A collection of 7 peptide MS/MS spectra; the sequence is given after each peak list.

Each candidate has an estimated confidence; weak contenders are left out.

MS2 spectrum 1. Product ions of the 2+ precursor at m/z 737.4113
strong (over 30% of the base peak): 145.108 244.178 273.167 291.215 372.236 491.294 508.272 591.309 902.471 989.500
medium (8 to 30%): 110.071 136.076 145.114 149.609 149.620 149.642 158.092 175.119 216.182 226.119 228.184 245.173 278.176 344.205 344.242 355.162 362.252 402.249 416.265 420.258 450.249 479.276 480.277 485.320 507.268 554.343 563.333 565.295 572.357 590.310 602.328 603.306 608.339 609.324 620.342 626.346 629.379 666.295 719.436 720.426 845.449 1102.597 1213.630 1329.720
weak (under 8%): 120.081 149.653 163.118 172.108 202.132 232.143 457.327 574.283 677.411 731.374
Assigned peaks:
291.215: y1
145.108: whole tag
372.236: b2
491.294: y3
902.471: y7
244.178: b1
989.500: y8
420.258: y2
845.449: y6
216.182: a1
485.320: b3
620.342: y4
226.119: int(PQ)
355.162: int(PQE)
1102.597: y9
572.357: b4
554.343: b4-18
1213.630: y10-17
602.328: y4-18
402.249: y2-18
629.379: b5
603.306: y4-17
344.242: a2
731.374: y5-17
457.327: a3
Candidates: {"[iTRAQ4plex]-VQLSGPQEAEK[iTRAQ4plex]": 0.99}

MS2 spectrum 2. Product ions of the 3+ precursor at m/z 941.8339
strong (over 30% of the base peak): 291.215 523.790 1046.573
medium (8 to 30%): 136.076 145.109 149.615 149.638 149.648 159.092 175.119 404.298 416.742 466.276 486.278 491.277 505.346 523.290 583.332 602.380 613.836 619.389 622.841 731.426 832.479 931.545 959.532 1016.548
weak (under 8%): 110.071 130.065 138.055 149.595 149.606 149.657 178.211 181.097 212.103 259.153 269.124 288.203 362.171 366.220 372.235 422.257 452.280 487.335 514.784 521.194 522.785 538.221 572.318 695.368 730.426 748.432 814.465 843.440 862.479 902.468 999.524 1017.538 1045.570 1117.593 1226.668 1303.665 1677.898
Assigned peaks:
523.790: b7^2
1046.573: b7
291.215: y1
136.076: imm. Y
613.836: b9-18^2
159.092: imm. W
1016.548: y8
404.298: y2
145.109: whole tag
931.545: b6
731.426: b4
619.389: y4
602.380: b3
622.841: b9^2
466.276: b6^2
959.532: y7
416.742: b5^2
505.346: y3
832.479: b5
1117.593: y9
212.103: int(PN)
748.432: y5
814.465: b5-18
572.318: b8^2
695.368: b10-18^2
514.784: b7-18^2
1226.668: b9-18
730.426: y5-18
269.124: int(GPN)
1303.665: y10
487.335: y3-18
862.479: y6
366.220: b4^2
362.171: int(PTY)
999.524: y8-17
Candidates: {"[iTRAQ4plex]-ANK[iTRAQ4plex]ETVDPTYLWTGPNENTLK[iTRAQ4plex]": 0.99}

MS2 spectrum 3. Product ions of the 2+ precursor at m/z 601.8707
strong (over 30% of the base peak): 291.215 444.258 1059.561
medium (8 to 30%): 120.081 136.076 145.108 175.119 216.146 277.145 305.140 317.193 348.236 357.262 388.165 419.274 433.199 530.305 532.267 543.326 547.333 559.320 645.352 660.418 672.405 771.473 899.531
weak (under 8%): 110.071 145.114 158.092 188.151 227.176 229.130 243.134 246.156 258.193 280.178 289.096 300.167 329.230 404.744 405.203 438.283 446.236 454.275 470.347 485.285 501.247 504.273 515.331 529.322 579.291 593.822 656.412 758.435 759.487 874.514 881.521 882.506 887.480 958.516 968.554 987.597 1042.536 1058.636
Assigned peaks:
444.258: b3
291.215: y1
145.108: whole tag
419.274: y3
543.326: b4
348.236: y2
660.418: y5
530.305: y4-17
547.333: y4
216.146: b1
759.487: y6
188.151: a1
874.514: y7
656.412: b5
987.597: y8
329.230: b2
529.322: y4-18
515.331: a4
Candidates: {"[iTRAQ4plex]-ALDVIQAGK[iTRAQ4plex]": 0.99}

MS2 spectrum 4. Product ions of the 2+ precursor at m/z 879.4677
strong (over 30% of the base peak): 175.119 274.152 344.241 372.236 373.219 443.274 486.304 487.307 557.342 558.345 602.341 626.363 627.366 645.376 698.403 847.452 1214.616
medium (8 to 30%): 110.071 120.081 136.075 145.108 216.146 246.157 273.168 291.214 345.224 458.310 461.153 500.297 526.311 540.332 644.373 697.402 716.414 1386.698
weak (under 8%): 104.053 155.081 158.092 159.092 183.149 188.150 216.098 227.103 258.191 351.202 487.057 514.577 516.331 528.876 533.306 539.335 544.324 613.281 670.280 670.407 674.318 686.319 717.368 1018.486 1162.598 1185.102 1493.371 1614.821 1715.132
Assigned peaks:
372.236: b3
344.241: a3
1214.616: y10
602.341: y4
443.274: b4
175.119: y1
145.108: whole tag
273.168: b2
1386.698: y12
526.311: b5-18
216.146: b1
613.281: int(PGLTED)
717.368: y5
188.150: a1
159.092: imm. W
544.324: b5
158.092: y1-17
Candidates: {"[iTRAQ4plex]-AGVATPGLTEDQLWR": 0.99}

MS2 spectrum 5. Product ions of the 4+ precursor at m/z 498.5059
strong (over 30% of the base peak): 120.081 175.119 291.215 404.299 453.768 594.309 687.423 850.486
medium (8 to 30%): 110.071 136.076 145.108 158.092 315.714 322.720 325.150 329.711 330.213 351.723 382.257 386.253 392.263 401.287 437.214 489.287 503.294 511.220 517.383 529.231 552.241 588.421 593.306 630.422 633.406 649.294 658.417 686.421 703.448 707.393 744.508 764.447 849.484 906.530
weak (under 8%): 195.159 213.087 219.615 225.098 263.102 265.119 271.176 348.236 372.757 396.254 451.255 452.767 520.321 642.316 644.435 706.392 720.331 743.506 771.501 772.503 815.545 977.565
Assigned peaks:
291.215: y1
120.081: imm. F
593.306: y9-17^2
110.071: imm. H
145.108: whole tag
633.406: y4
764.447: y5
392.263: y2
511.220: b3-18
529.231: b3
503.294: y3-17
265.119: b3^2
451.255: y6^2
642.316: b4
520.321: y3
Candidates: {"[iTRAQ4plex]-HC[Carbamidomethyl]SLFDVSHMLQTK[iTRAQ4plex]": 0.99}

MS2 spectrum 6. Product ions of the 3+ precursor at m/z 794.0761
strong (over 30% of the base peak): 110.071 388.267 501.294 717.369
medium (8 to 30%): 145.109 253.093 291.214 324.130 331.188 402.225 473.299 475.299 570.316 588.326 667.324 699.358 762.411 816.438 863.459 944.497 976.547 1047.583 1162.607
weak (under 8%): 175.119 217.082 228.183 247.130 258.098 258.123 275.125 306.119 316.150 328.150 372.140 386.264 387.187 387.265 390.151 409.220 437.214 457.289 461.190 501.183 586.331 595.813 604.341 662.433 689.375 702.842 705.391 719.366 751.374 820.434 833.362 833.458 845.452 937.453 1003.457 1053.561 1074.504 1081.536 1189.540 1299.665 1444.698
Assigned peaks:
388.267: y2
110.071: imm. H
717.369: b5
501.294: b3
475.299: y3
291.214: y1
863.459: y7
145.109: whole tag
816.438: b6
944.497: b7
667.324: b10^2
402.225: b2
253.093: int(HD)
331.188: b1
762.411: y6
699.358: b5-18
1047.583: y9
324.130: int(HDA)
1162.607: y10
473.299: a3
570.316: b4-18
588.326: b4
976.547: y8
702.842: b11^2
1299.665: y11
275.125: int(HH)
586.331: y4-18
604.341: y4
390.151: int(HHD)
437.214: int(HDAI)
705.391: y5
689.375: a5
457.289: y3-18
845.452: y7-18
247.130: int(HH-28)
316.150: int(VSE)
461.190: int(HHDA)
387.187: int(AVSE)
217.082: int(SE)
Candidates: {"[iTRAQ4plex]-WAVSEVQHHDAITGTESPK[iTRAQ4plex]": 0.99}

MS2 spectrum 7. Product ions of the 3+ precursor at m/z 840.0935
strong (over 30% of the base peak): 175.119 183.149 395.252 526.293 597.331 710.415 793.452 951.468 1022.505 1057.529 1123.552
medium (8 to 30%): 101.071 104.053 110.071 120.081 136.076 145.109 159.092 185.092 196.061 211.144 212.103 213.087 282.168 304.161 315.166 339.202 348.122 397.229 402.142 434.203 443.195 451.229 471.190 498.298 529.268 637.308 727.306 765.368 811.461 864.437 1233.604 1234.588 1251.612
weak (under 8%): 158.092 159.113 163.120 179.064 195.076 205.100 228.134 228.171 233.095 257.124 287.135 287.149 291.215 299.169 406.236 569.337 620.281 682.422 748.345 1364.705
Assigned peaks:
597.331: b4
1123.552: y9
526.293: b3
793.452: b6-18
1057.529: b8
175.119: y1
951.468: y7
710.415: b5
183.149: int(PL-28)
1022.505: y8
395.252: b2
282.168: b1
637.308: y4
1251.612: y10
765.368: y5
120.081: imm. F
211.144: int(PL)
339.202: int(PLQ)
159.092: imm. W
451.229: y3
1234.588: y10-17
864.437: y6
348.122: int(TMD)
145.109: whole tag
213.087: int(DP)
101.071: imm. Q
811.461: b6
397.229: b6-18^2
185.092: int(DP-28)
498.298: a3
104.053: imm. M
529.268: b8^2
315.166: int(SVQ)
434.203: y3-17
110.071: imm. H
304.161: y2
1233.604: y10-18
748.345: y5-17
406.236: b6^2
299.169: b4^2
287.135: y2-17
620.281: y4-17
682.422: a5
569.337: a4
228.134: int(VQ)
233.095: int(TM)
205.100: int(TM-28)
1364.705: y11
158.092: y1-17
Candidates: {"[iTRAQ4plex]-HLMALTMDPLQTASVQWFER": 0.99}

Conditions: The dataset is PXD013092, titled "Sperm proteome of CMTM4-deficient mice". In terms of species, the sample is from Mus musculus. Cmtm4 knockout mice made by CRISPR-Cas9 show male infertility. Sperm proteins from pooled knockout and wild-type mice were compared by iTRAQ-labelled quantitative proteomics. Experimental condition: material: sperm; itraq mix: Cmtm4 knockout and wild type. The digesting enzyme was trypsin. For these measurements the instrument was Q Exactive.